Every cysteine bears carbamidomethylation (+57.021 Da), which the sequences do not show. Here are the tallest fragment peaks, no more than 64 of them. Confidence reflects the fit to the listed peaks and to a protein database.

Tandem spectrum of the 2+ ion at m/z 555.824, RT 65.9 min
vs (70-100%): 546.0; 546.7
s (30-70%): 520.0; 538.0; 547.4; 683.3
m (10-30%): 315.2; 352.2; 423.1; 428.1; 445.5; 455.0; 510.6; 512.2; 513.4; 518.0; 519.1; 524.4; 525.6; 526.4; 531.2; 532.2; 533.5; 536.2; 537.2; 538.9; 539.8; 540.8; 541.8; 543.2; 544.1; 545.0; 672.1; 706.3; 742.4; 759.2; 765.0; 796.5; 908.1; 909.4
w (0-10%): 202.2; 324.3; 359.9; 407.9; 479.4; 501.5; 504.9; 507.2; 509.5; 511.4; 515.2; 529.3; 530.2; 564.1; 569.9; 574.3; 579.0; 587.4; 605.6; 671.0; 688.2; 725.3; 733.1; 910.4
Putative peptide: SNLIFLAGNR[Label:13C(6)]
Confidence: almost certain
Calculated monoisotopic mass: 1109.6289 Da
Intensity explained: 28%
Cleavages seen: 7 of 9
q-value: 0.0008
Assignments: 352.2 is y3; 423.1 is y4; 536.2 is y5; 683.3 is y6; 796.5 is y7; 909.4 is y8; 512.2 is y9++; 315.2 is b3; 428.1 is b4; 688.2 is b6; 759.2 is b7; 742.4 is b7-NH3; 546.7 is p-H2O++; 910.4 is y8 isotope

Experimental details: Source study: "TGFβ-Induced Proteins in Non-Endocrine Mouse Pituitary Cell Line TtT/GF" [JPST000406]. The material is from Mus musculus. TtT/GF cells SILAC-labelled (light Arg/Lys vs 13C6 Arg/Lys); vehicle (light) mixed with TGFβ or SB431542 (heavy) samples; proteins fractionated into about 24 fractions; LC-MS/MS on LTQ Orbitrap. Experimental condition: strain: TtT/GF; material: cultured cells; silac mix: vehicle (light) and SB431542 TGFβ receptor I inhibitor (heavy); fraction: fraction 21. Enzyme used for proteolysis: trypsin. Mass spectrometer used: LTQ Orbitrap. Fragment tolerance: 0.5 m/z.